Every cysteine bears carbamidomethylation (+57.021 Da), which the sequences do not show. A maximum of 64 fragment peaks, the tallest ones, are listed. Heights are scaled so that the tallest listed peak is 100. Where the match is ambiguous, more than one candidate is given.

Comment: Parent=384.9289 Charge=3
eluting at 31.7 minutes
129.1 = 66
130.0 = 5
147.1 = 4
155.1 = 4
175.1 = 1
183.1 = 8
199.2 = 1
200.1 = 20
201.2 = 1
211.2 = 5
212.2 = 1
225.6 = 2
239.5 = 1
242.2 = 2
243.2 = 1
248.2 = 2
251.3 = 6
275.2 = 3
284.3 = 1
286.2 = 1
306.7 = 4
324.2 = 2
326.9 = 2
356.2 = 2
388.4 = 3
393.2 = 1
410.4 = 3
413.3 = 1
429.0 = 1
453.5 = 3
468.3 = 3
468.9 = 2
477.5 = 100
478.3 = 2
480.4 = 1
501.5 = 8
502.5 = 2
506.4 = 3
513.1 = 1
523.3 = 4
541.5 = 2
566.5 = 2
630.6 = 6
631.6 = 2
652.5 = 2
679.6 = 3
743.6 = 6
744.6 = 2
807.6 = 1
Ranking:
1. AKPLIELIKK, 99%
Monoisotopic mass: 1151.7642 Da
Explained intensity: 80%
Bonds covered: 7 of 9
Residues the ladder does not order: A1-K2, P3-L4
Ion assignments:
477.5  y8^2
129.1  y1-18
200.1  b2
183.1  b2-17
501.5  y4
743.6  y6
630.6  y5
251.3  y4^2
147.1  y1
306.7  y5-18^2
275.2  y2
410.4  b4
388.4  y3
506.4  b5-17
744.6  y6 13C
652.5  b6
631.6  y5 13C
502.5  y4 13C

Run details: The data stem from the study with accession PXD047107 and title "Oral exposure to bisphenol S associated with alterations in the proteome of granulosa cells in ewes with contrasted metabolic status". The analysed material came from Ovis aries. The proteins underwent trypsin digestion. Instrument used: LTQ Orbitrap Velos. The fragment scans are low resolution (about ±0.5 m/z).